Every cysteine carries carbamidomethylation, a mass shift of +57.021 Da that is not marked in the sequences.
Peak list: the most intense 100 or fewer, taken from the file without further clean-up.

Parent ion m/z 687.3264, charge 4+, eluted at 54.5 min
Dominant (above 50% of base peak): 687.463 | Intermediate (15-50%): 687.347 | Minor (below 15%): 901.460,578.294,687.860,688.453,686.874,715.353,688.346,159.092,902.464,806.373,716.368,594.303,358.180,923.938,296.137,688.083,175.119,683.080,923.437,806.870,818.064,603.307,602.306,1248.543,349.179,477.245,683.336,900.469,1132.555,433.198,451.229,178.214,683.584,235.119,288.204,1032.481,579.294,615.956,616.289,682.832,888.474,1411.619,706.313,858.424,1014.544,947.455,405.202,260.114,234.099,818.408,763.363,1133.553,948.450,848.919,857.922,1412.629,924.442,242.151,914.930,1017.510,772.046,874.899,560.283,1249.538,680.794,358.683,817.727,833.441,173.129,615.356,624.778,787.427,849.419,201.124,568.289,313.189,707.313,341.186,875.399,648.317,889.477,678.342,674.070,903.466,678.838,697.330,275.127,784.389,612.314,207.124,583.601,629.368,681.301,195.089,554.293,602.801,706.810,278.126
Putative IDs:
  GTHHGLLANPHSIYSEMWHTQSSR (prob. 99%)
Modifications: none
Elemental formula: C119H176N38O36S
Calculated mass: 2745.2830 Da
Intensity explained: 42%
Bond coverage: 16 of 23
Species: Homo sapiens
Explained peaks:
Imm-W: 159.092
internal SI-CO: 173.129
y1: 175.119
internal HG: 195.089
internal SI: 201.124
internal PH-CO: 207.124
internal PH: 235.119
internal HH: 275.127
b3-H2O: 278.126
b3: 296.137
y3: 349.179
y6(2+): 358.180
y6(2+) M+1: 358.683
a4: 405.202
b4: 433.198
b9(2+): 451.229
y4: 477.245
y5-H2O: 560.283
b11(2+): 568.289
y5: 578.294
y5 M+1: 579.294
y14(3+): 583.601
b12-H2O(2+): 602.801
b6: 603.307
b17(3+): 615.956
b17(3+) M+1: 616.289
y10(2+): 624.778
parent-H2O(4+): 682.832
parent-NH3(4+): 683.080
parent-NH3(4+) M+1: 683.336
parent-NH3(4+) M+2: 683.584
y6-H2O: 697.330
y11(2+): 706.313
y11(2+) M+1: 706.810
y11(2+) M+2: 707.313
y6: 715.353
y20(3+): 772.046
b15-H2O(2+): 784.389
b8: 787.427
y13(2+): 806.373
y13(2+) M+1: 806.870
y21(3+): 817.727
y21(3+) M+1: 818.064
b16-H2O(2+): 848.919
b16-H2O(2+) M+1: 849.419
b16(2+): 857.922
b16(2+) M+1: 858.424
y14(2+): 874.899
y14(2+) M+1: 875.399
b9: 901.460
b9 M+1: 902.464
b9 M+2: 903.466
b17-NH3(2+): 914.930
b17(2+): 923.437
b17(2+) M+1: 923.938
b17(2+) M+2: 924.442
y8: 1032.481
y10: 1248.543
y10 M+1: 1249.538
y11: 1411.619
y11 M+1: 1412.629

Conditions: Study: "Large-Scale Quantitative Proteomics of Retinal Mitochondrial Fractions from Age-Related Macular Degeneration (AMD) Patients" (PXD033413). The sample was prepared from Homo sapiens. Digested with trypsin. Mass spectrometer: Orbitrap Fusion Lumos.